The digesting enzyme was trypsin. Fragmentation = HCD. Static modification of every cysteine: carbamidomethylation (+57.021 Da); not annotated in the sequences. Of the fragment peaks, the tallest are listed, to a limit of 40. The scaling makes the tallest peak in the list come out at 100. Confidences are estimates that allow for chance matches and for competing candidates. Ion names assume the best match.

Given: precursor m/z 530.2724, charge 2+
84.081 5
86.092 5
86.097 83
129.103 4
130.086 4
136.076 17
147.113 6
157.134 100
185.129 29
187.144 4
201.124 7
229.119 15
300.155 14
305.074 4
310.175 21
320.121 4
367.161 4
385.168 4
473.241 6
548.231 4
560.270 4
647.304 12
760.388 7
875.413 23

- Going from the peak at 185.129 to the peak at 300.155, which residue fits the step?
  The residue matching the gap of 115.026 is aspartate (D), residue mass 115.027.

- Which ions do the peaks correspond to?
  84.081 is imm K-NH3, 86.097 is imm L/I, 129.103 is y1-H2O, 130.086 is y1-NH3, 136.076 is imm Y, 147.113 is y1, 157.134 is a2, 185.129 is b2, 201.124 is int. LS, 229.119 is int. LD, 300.155 is b3, 310.175 is y2, 473.241 is y3, 560.270 is y4, 647.304 is y5, 760.388 is y6, 875.413 is y7

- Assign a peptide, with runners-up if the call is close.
    ALDLSSYYK, 0.99

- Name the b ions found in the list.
  b2 and b3.